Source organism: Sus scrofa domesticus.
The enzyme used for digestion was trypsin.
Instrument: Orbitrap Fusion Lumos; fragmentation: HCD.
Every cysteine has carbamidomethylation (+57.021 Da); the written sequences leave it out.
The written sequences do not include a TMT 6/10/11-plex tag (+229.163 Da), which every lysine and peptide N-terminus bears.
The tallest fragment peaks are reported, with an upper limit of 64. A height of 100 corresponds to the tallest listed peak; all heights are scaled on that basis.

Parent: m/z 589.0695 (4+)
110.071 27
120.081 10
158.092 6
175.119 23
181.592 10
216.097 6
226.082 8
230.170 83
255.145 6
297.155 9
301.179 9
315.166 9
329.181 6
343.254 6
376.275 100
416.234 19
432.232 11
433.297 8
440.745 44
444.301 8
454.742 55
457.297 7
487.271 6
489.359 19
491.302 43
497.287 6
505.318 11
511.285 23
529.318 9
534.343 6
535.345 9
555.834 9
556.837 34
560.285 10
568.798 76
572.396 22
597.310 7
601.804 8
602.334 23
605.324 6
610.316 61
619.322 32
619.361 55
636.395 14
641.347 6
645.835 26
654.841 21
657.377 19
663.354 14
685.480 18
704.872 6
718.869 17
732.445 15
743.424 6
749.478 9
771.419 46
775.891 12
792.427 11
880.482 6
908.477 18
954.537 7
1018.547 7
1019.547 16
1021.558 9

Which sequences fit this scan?
ADLQNHLDTAQNALQDK (0.99)

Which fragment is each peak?
m/z 376.28: y1
m/z 491.30: y2
m/z 619.36: y3
m/z 732.45: y4
m/z 416.23: b2
m/z 529.32: b3
m/z 657.38: b4
m/z 771.42: b5
m/z 908.48: b6
m/z 454.74: b6^2
m/z 1021.56: b7
m/z 511.29: b7^2
m/z 568.80: b8^2
m/z 619.32: b9^2
m/z 654.84: b10^2
m/z 718.87: b11^2
m/z 775.89: b12^2
m/z 602.33: y3-NH3
m/z 301.18: y3-H2O^2
m/z 560.29: b8-NH3^2
m/z 610.32: b9-H2O^2
m/z 645.84: b10-H2O^2
m/z 743.42: a5
m/z 880.48: a6
m/z 110.07: immonium H
m/z 230.17: tag ion

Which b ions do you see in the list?
b2, b3, b4, b5, b6, b7, b8, b9, b10, b11 and b12.

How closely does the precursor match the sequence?
The calculated value is m/z 589.0683, and the resulting error is +2.1 ppm.